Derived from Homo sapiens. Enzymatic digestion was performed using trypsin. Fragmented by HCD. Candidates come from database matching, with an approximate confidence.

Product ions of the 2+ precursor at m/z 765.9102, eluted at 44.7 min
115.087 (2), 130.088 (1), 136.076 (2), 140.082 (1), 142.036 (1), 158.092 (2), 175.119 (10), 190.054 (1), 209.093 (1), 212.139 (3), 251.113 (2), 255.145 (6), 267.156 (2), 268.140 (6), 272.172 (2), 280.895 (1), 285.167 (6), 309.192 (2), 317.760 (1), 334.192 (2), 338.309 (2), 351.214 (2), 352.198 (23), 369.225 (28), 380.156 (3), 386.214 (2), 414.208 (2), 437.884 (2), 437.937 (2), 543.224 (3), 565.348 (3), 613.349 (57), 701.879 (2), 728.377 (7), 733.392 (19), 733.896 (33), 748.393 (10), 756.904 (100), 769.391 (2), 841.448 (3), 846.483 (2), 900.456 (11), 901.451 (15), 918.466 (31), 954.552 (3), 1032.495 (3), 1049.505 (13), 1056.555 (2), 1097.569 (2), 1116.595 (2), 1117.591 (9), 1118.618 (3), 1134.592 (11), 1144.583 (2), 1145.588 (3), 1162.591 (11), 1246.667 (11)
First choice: QREYLLDMIPPR [high, 99%]
Modifications: none; Molecular formula: C68H111N19O19S; Error: +2.2 ppm; Matched intensity: 75%; Bonds covered: 10 of 11; Precursor neutral mass: 1529.806 Da
Fragment annotation:
115.087 2 unknown
130.088 1 unknown
136.076 2 imm Y
140.082 1 unknown
142.036 1 unknown
158.092 2 y1-NH3
175.119 10 y1
190.054 1 unknown
209.093 1 unknown
212.139 3 unknown
251.113 2 unknown
255.145 6 y2-NH3
267.156 2 b2-H2O
268.140 6 b2-NH3
272.172 2 y2
280.895 1 unknown
285.167 6 b2
309.192 2 unknown
317.760 1 unknown
334.192 2 unknown
338.309 2 unknown
351.214 2 y3-H2O
352.198 23 y3-NH3
369.225 28 y3
380.156 3 unknown
386.214 2 a3
414.208 2 b3
437.884 2 unknown
437.937 2 unknown
543.224 3 unknown
565.348 3 unknown
613.349 57 y5
701.879 2 y11 2+
728.377 7 y6
733.392 19 unknown
733.896 33 unknown
748.393 10 unknown
756.904 100 precursor-H2O 2+
769.391 2 unknown
841.448 3 unknown
846.483 2 unknown
900.456 11 b7-H2O
901.451 15 b7-NH3
918.466 31 b7
954.552 3 y8
1032.495 3 b8-NH3
1049.505 13 b8
1056.555 2 unknown
1097.569 2 unknown
1116.595 2 unknown
1117.591 9 unknown
1118.618 3 unknown
1134.592 11 a9
1144.583 2 b9-H2O
1145.588 3 b9-H2O M+1
1162.591 11 b9
1246.667 11 y10